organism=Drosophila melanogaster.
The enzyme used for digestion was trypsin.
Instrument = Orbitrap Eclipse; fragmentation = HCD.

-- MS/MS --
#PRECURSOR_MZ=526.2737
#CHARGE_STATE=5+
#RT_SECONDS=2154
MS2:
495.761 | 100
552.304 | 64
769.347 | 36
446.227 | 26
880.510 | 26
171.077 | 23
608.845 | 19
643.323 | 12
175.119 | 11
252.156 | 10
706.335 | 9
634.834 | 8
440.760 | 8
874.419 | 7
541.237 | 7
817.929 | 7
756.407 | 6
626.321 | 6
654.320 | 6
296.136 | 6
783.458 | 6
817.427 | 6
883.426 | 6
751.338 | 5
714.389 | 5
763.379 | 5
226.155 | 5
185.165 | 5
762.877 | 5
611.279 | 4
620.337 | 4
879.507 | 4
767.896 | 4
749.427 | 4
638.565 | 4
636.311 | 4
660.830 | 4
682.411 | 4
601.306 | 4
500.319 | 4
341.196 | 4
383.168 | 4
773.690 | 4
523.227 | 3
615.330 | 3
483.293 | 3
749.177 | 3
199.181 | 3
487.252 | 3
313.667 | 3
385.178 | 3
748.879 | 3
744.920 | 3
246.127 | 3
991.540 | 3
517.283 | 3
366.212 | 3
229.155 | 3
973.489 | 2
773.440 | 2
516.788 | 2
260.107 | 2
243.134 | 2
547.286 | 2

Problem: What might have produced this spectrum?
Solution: TGHSGTLDPKVTGC(cam)LIVC(cam)IDRATR
Match probability: 99%

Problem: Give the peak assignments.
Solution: y1 175.12, int PK 226.16, y4 2+ 252.16, int VC(cam) 260.11, b3 296.14, y6 2+ 366.21, b4 383.17, b8 2+ 385.18, y7 2+ 446.23, int PKVTG 483.29, y8-NH3 2+ 487.25, y8 2+ 495.76, b6-H2O 523.23, b6 541.24, b11 2+ 547.29, y9 2+ 552.30, y5-NH3 601.31, y10 2+ 608.85, y16 3+ 620.34, b13 2+ 626.32, b7-H2O 636.31, int PKVTGC(cam) 643.32, b7 654.32, b14 2+ 706.34, y6-NH3 714.39, b8-H2O 751.34, b15 2+ 762.88, b15 2+ isotope 763.38, y13 2+ 767.90, b8 769.35, y14 2+ 817.43, y14 2+ isotope 817.93, y7-NH3 874.42, y8-NH3 973.49

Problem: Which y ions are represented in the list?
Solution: y1, y4, y6, y7, y8, y9, y10, y13, y14 and y16.